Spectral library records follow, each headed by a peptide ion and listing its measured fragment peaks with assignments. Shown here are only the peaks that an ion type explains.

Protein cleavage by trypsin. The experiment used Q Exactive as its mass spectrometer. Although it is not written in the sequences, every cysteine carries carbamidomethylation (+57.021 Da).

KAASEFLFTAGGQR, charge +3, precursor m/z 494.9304
m/z 102.056 intensidad 30 (E immonium)
m/z 115.051 intensidad 30 (internal-GG)
m/z 120.082 intensidad 999 (F immonium)
m/z 143.082 intensidad 22 (internal-AA)
m/z 145.098 intensidad 70 (internal-TA-CO)
m/z 158.093 intensidad 33 (y1-NH3)
m/z 173.093 intensidad 31 (internal-TA)
m/z 175.120 intensidad 160 (y1)
m/z 186.089 intensidad 42 (internal-GQ)
m/z 217.083 intensidad 38 (internal-SE)
m/z 221.129 intensidad 40 (internal-FT-CO)
m/z 231.114 intensidad 43 (internal-FT-H2O)
m/z 249.125 intensidad 29 (internal-FT)
m/z 271.177 intensidad 27 (b3)
m/z 286.151 intensidad 31 (y2-NH3)
m/z 360.199 intensidad 53 (y3)
m/z 364.152 intensidad 46 (internal-SEF)
m/z 400.192 intensidad 51 (y4-NH3)
m/z 417.222 intensidad 406 (y4)
m/z 435.190 intensidad 27 (internal-ASEF)
m/z 469.242 intensidad 29 (b5-H2O)
m/z 471.234 intensidad 31 (y5-NH3)
m/z 487.255 intensidad 69 (b5)
m/z 488.260 intensidad 365 (y5)
m/z 589.306 intensidad 301 (y6)
m/z 606.328 intensidad 39 (a6)
m/z 616.314 intensidad 39 (b6-H2O)
m/z 634.322 intensidad 210 (b6)
m/z 718.362 intensidad 94 (y7-H2O)
m/z 729.397 intensidad 24 (b7-H2O)
m/z 736.375 intensidad 179 (y7)
m/z 747.405 intensidad 133 (b7)
m/z 831.453 intensidad 36 (y8-H2O)
m/z 894.478 intensidad 24 (b8)
Match confidence: 99%